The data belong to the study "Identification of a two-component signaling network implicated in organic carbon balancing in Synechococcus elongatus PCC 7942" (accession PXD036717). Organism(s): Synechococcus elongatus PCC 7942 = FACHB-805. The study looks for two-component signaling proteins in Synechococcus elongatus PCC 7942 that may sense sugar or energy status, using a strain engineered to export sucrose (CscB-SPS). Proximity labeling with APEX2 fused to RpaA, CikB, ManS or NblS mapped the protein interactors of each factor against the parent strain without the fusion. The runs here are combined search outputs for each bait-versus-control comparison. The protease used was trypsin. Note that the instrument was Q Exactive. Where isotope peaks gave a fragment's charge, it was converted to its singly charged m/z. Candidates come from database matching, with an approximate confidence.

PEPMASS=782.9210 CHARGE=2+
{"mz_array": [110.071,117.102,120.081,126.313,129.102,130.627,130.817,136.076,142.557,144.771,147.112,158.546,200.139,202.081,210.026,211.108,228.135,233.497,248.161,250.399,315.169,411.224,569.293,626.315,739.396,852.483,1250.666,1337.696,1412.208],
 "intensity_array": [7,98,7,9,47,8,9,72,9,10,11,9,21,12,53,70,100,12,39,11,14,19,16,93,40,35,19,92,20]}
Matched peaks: 147.112 = y1+ +K; 248.161 = y2+ +T; 411.224 = y3+ +Y; 569.293 = y5+ +SA; 626.315 = y6+ +G; 739.396 = y7+ +I; 852.483 = y8+ +L; 1250.666 = y12+; 1337.696 = y13+ +S; 228.135 = b2+ +VQ; 315.169 = b3+ +S; 129.102 = y1-H2O+; 211.108 = b2-NH3+; 200.139 = a2+; 202.081 = internal SN; 136.076 = imm Y
Potential peptides: {"VQSNGNLLIGSAYTK": "99%"}
Modifications: none
Molecular formula: C68H113N19O23
Monoisotopic mass: 1563.8257 Da
Matched intensity: 73%
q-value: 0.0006
Protein: Transcriptional regulator AbrB (Synpcc7942_1969, Q31LS0)
Taxon: Synechococcus elongatus
Measured neutral mass: 1563.827 Da
Order not fixed by the main ion series: V1-Q2, N4-L7, S11-A12